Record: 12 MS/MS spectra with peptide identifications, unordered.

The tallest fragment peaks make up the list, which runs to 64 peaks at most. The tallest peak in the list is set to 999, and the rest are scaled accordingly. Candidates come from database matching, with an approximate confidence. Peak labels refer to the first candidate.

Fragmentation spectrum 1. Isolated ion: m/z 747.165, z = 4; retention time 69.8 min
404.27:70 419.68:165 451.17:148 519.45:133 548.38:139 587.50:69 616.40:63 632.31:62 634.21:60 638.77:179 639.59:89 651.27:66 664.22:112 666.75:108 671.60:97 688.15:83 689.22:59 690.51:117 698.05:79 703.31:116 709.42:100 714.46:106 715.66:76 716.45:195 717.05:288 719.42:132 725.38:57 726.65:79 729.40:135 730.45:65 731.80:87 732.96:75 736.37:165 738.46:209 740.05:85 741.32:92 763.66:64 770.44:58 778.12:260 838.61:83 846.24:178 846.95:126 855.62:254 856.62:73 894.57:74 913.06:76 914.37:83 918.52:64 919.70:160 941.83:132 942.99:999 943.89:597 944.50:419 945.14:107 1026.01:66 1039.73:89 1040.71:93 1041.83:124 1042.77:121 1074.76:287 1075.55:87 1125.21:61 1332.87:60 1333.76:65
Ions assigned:
y1 +K[TMTpro]: 451.17
y9²⁺: 688.15
y10²⁺ +G: 716.45
y12²⁺ +C[Methylthio]E: 855.62
y13²⁺ +D: 913.06
y15²⁺ +PE: 1026.01
y16²⁺ +P: 1074.76
y17²⁺ +T: 1125.21
b2 +[TMTpro]-K[TMTpro]T: 838.61
b8²⁺: 778.12
b12³⁺: 671.60
b3-NH3: 918.52
b11-H2O²⁺: 919.70
a1: 709.42
Sequence: [TMTpro]-K[TMTpro]TPPEDC[Methylthio]EGPFRPAEILK[TMTpro]
Certainty: 99%
Mods: a TMTpro tag on the N-terminus, a TMTpro tag on K1, methylthio (MMTS) blocking on C7 and a TMTpro tag on K18; Cleavages seen: 9 of 17

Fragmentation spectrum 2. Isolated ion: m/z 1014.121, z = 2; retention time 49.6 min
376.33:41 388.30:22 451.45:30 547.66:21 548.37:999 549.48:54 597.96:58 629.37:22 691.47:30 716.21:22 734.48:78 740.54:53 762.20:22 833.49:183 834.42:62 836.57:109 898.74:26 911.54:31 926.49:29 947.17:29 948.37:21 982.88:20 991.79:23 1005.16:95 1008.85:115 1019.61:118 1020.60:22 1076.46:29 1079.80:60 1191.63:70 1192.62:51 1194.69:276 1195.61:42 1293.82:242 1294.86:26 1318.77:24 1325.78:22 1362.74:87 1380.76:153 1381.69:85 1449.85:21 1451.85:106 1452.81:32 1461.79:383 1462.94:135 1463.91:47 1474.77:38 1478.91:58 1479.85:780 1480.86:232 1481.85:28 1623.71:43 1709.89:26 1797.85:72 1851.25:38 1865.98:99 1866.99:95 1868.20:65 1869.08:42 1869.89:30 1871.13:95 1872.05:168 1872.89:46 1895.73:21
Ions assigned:
y1 +K[TMTpro]: 451.45
y2 +P: 548.37
y4 +SV: 734.48
y5 +V: 833.49
y7 +AD: 1019.61
y9 +GD: 1191.63
b2 +[TMTpro]-VK[TMTpro]: 836.57
b5 +GDA: 1079.80
b6 +D: 1194.69
b7 +V: 1293.82
b8 +S: 1380.76
b9 +V: 1479.85
y3-H2O: 629.37
b8-H2O: 1362.74
b9-H2O: 1461.79
a1: 376.33
a9: 1451.85
prec-H2O²⁺: 1005.16
y2 M+1: 549.48
y5 M+1: 834.42
y7 M+1: 1020.60
y9 M+1: 1192.62
b6 M+1: 1195.61
b7 M+1: 1294.86
b8 M+1: 1381.69
b9-H2O M+1: 1462.94
b9 M+1: 1480.86
Sequence: [TMTpro]-VK[TMTpro]GDADVSVPK[TMTpro]
Certainty: 99%
Mods: a TMTpro tag on the N-terminus, a TMTpro tag on K2 and a TMTpro tag on K11; Cleavages seen: 8 of 10

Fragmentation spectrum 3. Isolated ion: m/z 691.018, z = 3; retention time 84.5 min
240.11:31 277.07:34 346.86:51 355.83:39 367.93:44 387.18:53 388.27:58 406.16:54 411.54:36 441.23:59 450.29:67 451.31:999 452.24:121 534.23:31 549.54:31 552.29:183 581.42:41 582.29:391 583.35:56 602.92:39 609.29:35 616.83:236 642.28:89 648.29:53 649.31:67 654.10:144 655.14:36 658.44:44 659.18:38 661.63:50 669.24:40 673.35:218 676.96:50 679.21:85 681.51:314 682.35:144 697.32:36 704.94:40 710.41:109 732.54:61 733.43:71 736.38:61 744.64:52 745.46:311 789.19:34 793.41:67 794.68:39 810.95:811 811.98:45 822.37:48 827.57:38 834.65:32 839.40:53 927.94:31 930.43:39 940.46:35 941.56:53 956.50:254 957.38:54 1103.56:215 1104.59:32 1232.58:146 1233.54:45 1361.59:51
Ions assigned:
y1 +K[TMTpro]: 451.31
y2 +M: 582.29
y3 +Q: 710.41
y3²⁺: 355.83
y4 +E: 839.40
b4: 793.41
b5 +Y: 956.50
b6 +F: 1103.56
b6²⁺: 552.29
b7 +E: 1232.58
b7²⁺: 616.83
b8 +E: 1361.59
b8²⁺: 681.51
b9²⁺ +Q: 745.46
b10²⁺ +M: 810.95
b9-H2O²⁺: 736.38
y1 M+1: 452.24
y2 M+1: 583.35
b5 M+1: 957.38
b6 M+1: 1104.59
b7 M+1: 1233.54
Sequence: [TMTpro]-MLDEYFEEQMK[TMTpro]
Certainty: 99%
Mods: a TMTpro tag on the N-terminus and a TMTpro tag on K11; Cleavages seen: 7 of 10

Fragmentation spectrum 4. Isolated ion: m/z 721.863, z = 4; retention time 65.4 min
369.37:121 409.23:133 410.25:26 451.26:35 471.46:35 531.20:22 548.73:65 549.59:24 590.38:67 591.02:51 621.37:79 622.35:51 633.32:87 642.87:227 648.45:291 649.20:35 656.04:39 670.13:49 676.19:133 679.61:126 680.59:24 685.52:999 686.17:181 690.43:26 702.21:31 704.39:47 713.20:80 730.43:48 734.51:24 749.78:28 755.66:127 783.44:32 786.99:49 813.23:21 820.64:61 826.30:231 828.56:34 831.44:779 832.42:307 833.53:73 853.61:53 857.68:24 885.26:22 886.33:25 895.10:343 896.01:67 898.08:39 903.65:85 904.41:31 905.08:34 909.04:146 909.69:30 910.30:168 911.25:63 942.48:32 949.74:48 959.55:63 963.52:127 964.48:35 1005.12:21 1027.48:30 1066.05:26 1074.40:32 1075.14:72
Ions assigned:
y3 +FSR: 409.23
y5 +PD: 621.37
y6 +L: 734.51
y7 +P: 831.44
y8 +Q: 959.55
b1²⁺ +[TMTpro]-K[TMTpro]: 369.37
b10²⁺: 895.10
b11²⁺ +H: 963.52
b11³⁺: 642.87
b12³⁺ +Q: 685.52
b14³⁺ +PL: 755.66
b16³⁺ +PD: 826.30
y3 M+1: 410.25
y7 M+1: 832.42
Sequence: [TMTpro]-K[TMTpro]PTEDMC[Methylthio]LTDHQPLPDFSR
Certainty: 99%
Mods: a TMTpro tag on the N-terminus, a TMTpro tag on K1 and methylthio (MMTS) blocking on C7; Cleavages seen: 7 of 18

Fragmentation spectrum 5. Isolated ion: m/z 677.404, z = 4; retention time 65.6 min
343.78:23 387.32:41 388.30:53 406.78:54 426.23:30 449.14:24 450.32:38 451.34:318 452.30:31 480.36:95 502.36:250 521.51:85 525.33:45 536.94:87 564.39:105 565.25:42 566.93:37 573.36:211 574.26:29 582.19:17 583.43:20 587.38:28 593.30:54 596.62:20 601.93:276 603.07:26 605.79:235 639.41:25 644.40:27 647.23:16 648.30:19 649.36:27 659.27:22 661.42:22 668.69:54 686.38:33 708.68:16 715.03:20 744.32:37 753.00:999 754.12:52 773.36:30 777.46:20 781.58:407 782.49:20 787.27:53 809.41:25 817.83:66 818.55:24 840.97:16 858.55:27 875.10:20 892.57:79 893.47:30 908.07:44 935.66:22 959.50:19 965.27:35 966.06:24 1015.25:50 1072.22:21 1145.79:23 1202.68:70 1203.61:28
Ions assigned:
y1 +K[TMTpro]: 451.34
y2 +L: 564.39
y4 +VN: 777.46
y5 +D: 892.57
y8 +PGV: 1145.79
y8²⁺: 573.36
y9 +G: 1202.68
y9²⁺: 601.93
b3 +[TMTpro]-GPQ: 587.38
b4 +V: 686.38
b5 +S: 773.36
b7 +GE: 959.50
b7²⁺: 480.36
b8²⁺ +L: 536.94
b9²⁺ +K[TMTpro]: 753.00
b10²⁺ +G: 781.58
b12²⁺ +PG: 858.55
b13²⁺ +V: 908.07
b15²⁺ +DV: 1015.25
b16²⁺ +N: 1072.22
y3-NH3: 661.42
y1 M+1: 452.30
y2 M+1: 565.25
y5 M+1: 893.47
y9 M+1: 1203.61
Sequence: [TMTpro]-GPQVSGELK[TMTpro]GPGVDVNLK[TMTpro]
Certainty: 99%
Mods: a TMTpro tag on the N-terminus, a TMTpro tag on K9 and a TMTpro tag on K18; Cleavages seen: 13 of 17

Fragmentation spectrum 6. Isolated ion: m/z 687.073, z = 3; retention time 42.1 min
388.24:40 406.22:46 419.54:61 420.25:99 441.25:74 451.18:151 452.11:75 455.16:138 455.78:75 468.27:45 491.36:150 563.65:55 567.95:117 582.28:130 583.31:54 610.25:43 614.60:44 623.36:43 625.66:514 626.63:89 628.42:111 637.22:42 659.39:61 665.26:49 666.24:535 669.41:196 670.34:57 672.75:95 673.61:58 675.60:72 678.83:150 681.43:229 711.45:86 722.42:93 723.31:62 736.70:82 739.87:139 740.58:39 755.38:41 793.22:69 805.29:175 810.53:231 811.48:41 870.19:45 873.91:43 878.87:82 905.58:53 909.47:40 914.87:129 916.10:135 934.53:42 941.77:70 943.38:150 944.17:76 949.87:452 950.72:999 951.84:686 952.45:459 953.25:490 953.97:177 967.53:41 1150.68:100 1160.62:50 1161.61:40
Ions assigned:
y1 +K[TMTpro]: 451.18
y2 +M: 582.28
y3 +E: 711.45
y7: 1150.68
b1 +[TMTpro]-T: 406.22
b2²⁺ +K[TMTpro]: 420.25
b3 +A: 909.47
b5²⁺ +PQ: 567.95
b6²⁺ +D: 625.66
b8²⁺ +VE: 739.87
b9²⁺ +M: 805.29
y4 or a2: 810.53
prec-H2O³⁺: 681.43
y2 M+1: 583.31
Sequence: [TMTpro]-TK[TMTpro]APQDVEMK[TMTpro]
Certainty: 99%
Mods: a TMTpro tag on the N-terminus, a TMTpro tag on K2 and a TMTpro tag on K10; Cleavages seen: 8 of 9

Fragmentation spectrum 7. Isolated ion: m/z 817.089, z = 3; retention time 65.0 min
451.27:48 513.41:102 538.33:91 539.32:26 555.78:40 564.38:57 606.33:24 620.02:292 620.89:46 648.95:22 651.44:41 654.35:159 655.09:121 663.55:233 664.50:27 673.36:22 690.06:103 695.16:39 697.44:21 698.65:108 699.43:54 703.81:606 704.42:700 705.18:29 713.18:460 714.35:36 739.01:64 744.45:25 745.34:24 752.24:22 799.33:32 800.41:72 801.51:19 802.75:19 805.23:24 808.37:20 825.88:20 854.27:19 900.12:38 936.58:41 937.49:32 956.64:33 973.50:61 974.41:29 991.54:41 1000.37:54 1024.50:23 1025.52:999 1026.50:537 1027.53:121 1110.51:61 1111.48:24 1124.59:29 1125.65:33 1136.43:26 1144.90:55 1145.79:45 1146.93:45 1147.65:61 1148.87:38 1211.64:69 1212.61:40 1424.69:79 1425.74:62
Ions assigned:
y1 +K[TMTpro]: 451.27
y2 +S: 538.33
y3 +L: 651.44
y4 +C[Methylthio]: 800.41
y6 +PQ: 1025.52
y6²⁺: 513.41
y7 +V: 1124.59
y8 +S: 1211.64
y10²⁺ +HQ: 739.01
b3 +[TMTpro]-YFE: 744.45
b5 +TQ: 973.50
b6 +H: 1110.51
b6²⁺: 555.78
b7²⁺ +Q: 620.02
b8²⁺ +S: 663.55
b9 +V: 1424.69
b9²⁺: 713.18
b12²⁺ +PQC[Methylthio]: 900.12
b8-H2O²⁺: 654.35
b9-H2O²⁺: 703.81
y2 M+1: 539.32
y4 M+1: 801.51
b5 M+1: 974.41
y6 M+1: 1026.50
b6 M+1: 1111.48
y8 M+1: 1212.61
b9 M+1: 1425.74
Sequence: [TMTpro]-YFETQHQSVPQC[Methylthio]LSK[TMTpro]
Certainty: 99%
Mods: a TMTpro tag on the N-terminus, methylthio (MMTS) blocking on C12 and a TMTpro tag on K15; Cleavages seen: 10 of 14

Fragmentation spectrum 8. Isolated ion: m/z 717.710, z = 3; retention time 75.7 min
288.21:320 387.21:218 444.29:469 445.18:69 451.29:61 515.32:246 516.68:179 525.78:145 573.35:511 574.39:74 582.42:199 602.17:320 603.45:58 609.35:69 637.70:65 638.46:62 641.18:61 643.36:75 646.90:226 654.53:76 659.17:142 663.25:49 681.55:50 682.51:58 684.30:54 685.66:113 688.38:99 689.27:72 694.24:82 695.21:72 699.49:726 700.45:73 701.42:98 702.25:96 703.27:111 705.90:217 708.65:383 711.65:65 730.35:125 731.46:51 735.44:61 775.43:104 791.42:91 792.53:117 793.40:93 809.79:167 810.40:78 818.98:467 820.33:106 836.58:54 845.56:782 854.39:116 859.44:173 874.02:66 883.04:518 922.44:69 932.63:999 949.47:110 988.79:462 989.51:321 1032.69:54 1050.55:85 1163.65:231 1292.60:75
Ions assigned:
y2 +IR: 288.21
y3 +V: 387.21
y4 +G: 444.29
y5 +A: 515.32
y7 +QS: 730.35
y8 +E: 859.44
b5: 820.33
b6 +E: 949.47
b7 +T: 1050.55
b7²⁺: 525.78
b8 +L: 1163.65
b8²⁺: 582.42
b9 +E: 1292.60
b9²⁺: 646.90
b11²⁺ +EQ: 775.43
b12²⁺ +S: 818.98
b13²⁺ +A: 854.39
b14²⁺ +G: 883.04
b15²⁺ +V: 932.63
b16²⁺ +I: 988.79
b8-H2O²⁺: 573.35
b12-H2O²⁺: 809.79
b13-H2O²⁺: 845.56
b14-H2O²⁺: 874.02
a5: 792.53
y11²⁺ or y6: 602.17
y4 M+1: 445.18
y7 M+1: 731.46
Sequence: [TMTpro]-GEESLETLEEQSAGVIR
Certainty: 99%
Mods: a TMTpro tag on the N-terminus; Cleavages seen: 12 of 16

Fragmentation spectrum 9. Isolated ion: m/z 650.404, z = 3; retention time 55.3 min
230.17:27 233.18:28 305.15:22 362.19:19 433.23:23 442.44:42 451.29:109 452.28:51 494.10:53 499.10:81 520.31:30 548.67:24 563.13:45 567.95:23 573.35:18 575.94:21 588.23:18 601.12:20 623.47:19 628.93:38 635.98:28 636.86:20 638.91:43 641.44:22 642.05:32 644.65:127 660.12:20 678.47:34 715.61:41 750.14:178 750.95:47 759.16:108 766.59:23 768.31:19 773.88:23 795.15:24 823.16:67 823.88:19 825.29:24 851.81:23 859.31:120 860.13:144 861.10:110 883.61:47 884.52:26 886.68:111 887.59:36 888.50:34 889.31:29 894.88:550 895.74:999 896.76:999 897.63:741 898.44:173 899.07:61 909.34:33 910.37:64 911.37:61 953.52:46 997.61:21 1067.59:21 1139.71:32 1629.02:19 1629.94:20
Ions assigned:
y1 +K[TMTpro]: 451.29
y2 +K[TMTpro]: 883.61
y2²⁺: 442.44
y3²⁺ +L: 499.10
y4²⁺ +Q: 563.13
y7²⁺ +GTF: 715.61
y8²⁺ +S: 759.16
b1 +[TMTpro]-G: 362.19
b2 +A: 433.23
b3 +S: 520.31
b6 +GTF: 825.29
b7 +Q: 953.52
b9²⁺ or y8-H2O²⁺: 750.14
prec-H2O³⁺: 644.65
y2 M+1: 884.52
Sequence: [TMTpro]-GASGTFQLK[TMTpro]K[TMTpro]
Certainty: 90%
Mods: a TMTpro tag on the N-terminus, a TMTpro tag on K9 and a TMTpro tag on K10; Cleavages seen: 7 of 9

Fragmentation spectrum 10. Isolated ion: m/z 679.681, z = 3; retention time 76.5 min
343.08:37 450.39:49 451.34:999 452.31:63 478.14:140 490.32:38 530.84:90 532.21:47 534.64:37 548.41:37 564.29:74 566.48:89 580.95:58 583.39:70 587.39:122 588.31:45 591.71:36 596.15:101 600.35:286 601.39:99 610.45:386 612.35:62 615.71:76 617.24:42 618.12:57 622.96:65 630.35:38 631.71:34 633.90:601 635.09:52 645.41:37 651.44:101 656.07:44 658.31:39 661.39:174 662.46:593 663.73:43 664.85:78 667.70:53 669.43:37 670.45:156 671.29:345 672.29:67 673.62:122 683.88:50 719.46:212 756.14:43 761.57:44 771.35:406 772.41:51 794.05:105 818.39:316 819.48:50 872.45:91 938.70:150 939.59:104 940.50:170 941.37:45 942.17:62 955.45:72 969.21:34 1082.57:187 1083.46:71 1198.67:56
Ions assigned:
y1 +K[TMTpro]: 451.34
y2 +C[Methylthio]: 600.35
y3 +A: 671.29
y4 +F: 818.39
y5 +H: 955.45
y8²⁺ +TPL: 633.90
b4: 771.35
b5 +T: 872.45
b7 +PL: 1082.57
b8²⁺ +H: 610.45
b9²⁺ +F: 683.88
b10²⁺ +A: 719.46
b11²⁺ +C[Methylthio]: 794.05
prec-H2O³⁺: 673.62
y1 M+1: 452.31
y2 M+1: 601.39
y3 M+1: 672.29
b4 M+1: 772.41
y4 M+1: 819.48
b7 M+1: 1083.46
Sequence: [TMTpro]-MGYDTPLHFAC[Methylthio]K[TMTpro]
Certainty: 99%
Mods: a TMTpro tag on the N-terminus, methylthio (MMTS) blocking on C11 and a TMTpro tag on K12; Cleavages seen: 7 of 11

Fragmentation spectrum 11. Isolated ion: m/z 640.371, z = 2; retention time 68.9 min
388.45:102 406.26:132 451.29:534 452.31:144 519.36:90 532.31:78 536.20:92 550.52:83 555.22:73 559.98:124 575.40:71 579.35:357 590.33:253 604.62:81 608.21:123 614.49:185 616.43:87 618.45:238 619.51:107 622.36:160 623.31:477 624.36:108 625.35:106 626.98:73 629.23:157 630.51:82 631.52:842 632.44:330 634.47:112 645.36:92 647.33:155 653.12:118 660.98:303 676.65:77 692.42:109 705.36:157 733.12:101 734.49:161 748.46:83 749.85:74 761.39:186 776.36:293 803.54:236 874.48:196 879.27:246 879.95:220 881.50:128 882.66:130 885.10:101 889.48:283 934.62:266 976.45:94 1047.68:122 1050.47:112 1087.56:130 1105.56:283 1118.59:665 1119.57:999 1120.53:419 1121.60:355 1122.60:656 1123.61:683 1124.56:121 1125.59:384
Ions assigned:
y5: 575.40
y6 +W: 761.39
y7 +L: 874.48
b1 +[TMTpro]-T: 406.26
b2 +L: 519.36
b3 +W: 705.36
b4 +A: 776.36
b5 +L: 889.48
b6 +S: 976.45
b7 +E: 1105.56
b7-H2O: 1087.56
prec-H2O²⁺: 631.52
Sequence: [TMTpro]-TLWALSER
Certainty: 90%
Mods: a TMTpro tag on the N-terminus; Cleavages seen: 7 of 7

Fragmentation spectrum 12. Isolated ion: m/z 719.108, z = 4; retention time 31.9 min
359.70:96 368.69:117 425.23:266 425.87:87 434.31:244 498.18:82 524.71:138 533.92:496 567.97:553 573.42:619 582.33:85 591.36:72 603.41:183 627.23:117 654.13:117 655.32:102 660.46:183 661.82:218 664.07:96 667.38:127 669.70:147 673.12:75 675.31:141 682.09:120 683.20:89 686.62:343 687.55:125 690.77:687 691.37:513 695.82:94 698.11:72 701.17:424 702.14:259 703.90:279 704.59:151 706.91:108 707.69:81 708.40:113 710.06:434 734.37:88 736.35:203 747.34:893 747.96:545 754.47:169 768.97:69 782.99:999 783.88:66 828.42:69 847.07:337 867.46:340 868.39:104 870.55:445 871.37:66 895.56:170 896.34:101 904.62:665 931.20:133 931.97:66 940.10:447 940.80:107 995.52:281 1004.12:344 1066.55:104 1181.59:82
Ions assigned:
y11²⁺: 567.97
y13²⁺ +NA: 660.46
y14²⁺ +S: 703.90
y15²⁺ +S: 747.34
y16²⁺ +A: 782.99
y17²⁺ +Q: 847.07
y18²⁺ +D: 904.62
y19²⁺ +A: 940.10
y19³⁺: 627.23
y20²⁺ +Q: 1004.12
b4: 667.38
b5 +S: 754.47
b6 +L: 867.46
b7 +Q: 995.52
b8 +A: 1066.55
b9 +D: 1181.59
b9²⁺: 591.36
b15²⁺: 870.55
b13-H2O²⁺: 768.97
y12²⁺ or y18³⁺: 603.41
b5-H2O or y22³⁺: 736.35
b6 M+1: 868.39
Sequence: [TMTpro]-TSSSSLQADQASSNAPGPRPSSGSHR
Certainty: 90%
Mods: a TMTpro tag on the N-terminus; Cleavages seen: 11 of 25

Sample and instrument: In terms of species, the sample is from Homo sapiens. The study used BioID proximity labelling to identify proteins near the receptor tyrosine kinase ALK in neuroblastoma cells. Cells expressing inducible ALK-BirA* fusions were stimulated with ALKAL ligands with or without the ALK inhibitor lorlatinib. Biotinylated proteins were pulled down and quantified by TMT multiplexing. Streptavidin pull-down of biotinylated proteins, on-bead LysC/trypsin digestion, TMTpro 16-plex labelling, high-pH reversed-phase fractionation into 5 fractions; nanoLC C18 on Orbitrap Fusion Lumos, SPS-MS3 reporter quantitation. The peptides come from proteins digested with trypsin. Tandem mass spectra were obtained on Orbitrap Fusion Lumos by means of CID fragmentation. MS2 resolution: low (0.5 m/z tolerance).